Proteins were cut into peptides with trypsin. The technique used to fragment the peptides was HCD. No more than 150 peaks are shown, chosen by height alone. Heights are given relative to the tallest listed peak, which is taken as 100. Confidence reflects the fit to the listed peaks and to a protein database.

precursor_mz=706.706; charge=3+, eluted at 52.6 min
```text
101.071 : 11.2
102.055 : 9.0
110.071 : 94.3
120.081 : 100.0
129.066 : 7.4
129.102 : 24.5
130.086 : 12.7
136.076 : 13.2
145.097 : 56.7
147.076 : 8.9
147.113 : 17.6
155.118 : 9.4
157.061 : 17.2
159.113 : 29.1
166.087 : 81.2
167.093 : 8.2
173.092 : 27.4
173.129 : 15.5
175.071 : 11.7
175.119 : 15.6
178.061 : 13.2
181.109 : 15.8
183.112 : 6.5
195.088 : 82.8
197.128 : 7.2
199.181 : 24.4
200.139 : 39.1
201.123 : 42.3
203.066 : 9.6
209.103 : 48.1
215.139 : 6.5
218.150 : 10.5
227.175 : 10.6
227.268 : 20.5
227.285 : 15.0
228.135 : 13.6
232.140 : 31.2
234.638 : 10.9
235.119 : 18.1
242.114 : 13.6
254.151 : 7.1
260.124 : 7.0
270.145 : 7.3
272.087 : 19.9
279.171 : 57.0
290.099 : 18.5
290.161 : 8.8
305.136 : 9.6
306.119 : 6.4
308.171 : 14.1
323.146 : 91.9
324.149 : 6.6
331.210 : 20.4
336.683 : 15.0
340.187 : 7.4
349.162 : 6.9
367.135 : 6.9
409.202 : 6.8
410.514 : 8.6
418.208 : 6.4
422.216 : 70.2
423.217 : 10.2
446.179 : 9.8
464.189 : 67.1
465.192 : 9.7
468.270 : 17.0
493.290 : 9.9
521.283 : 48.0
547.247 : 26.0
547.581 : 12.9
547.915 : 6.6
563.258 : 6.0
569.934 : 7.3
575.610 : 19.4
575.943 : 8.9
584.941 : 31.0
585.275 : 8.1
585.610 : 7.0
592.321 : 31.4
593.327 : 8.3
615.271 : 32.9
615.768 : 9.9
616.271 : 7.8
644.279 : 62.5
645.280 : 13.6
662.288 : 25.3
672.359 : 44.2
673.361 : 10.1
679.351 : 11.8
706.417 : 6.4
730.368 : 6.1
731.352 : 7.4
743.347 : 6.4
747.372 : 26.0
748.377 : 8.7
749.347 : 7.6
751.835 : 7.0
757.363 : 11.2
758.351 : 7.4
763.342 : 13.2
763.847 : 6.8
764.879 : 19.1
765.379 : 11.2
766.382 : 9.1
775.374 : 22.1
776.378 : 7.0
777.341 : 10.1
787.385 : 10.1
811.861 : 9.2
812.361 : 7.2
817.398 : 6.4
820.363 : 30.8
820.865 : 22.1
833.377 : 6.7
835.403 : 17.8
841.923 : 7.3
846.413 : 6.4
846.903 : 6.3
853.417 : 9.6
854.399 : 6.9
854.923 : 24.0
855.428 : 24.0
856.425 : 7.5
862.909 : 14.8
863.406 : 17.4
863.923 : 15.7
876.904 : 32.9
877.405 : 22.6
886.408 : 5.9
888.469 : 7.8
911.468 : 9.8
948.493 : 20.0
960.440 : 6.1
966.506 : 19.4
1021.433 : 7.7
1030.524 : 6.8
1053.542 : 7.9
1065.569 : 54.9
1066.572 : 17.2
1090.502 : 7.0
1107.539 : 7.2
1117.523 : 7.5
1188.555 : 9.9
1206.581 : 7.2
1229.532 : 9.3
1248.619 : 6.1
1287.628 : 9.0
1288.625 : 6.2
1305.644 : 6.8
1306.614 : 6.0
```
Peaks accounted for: y1 +F = 166.087 | y2 +L = 279.171 | y9 = 1053.542 | b2 +GH = 195.088 | b3 +Q = 323.146 | b4 +V = 422.216 | b5 +V = 521.283 | b6 +A = 592.321 | b7 +S = 679.351 | b9 +SS = 853.417 | b10 +L = 966.506 | b11 +V = 1065.569 | b15^2 = 764.879 | b17^2 +PT = 863.923 | b3-18 = 305.136 | b3-17 = 306.119 | b9-18 = 835.403 | b9-18^2 = 418.208 | b10-18 = 948.493 | b17-18^2 = 854.923 | b18-18^2 = 911.468 | a2 = 167.093 | a5 = 493.290 | internal PHN = 349.162 | internal HND = 367.135 | internal PHND = 464.189 | internal PHNDPT = 662.288 | Q immonium = 101.071 | H immonium = 110.071 | F immonium = 120.081 | b3 M+1 = 324.149 | b4 M+1 = 423.217 | internal PHND M+1 = 465.192 | b6 M+1 = 593.327 | b15^2 M+1 = 765.379 | b17-18^2 M+1 = 855.428 | b11 M+1 = 1066.572
Top candidate: GHQVVASSSLVPHNDPTLLF (very strong)
Mods: none; Formula: C95H148N26O29; Intensity explained: 41%; Cleavages seen: 13 of 19; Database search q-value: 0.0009; Neutral mass: 2117.096 Da; Cleavage: one end was not made by the enzyme; Order not shown by the fragments: G1-H2, P12-D15, P16-T17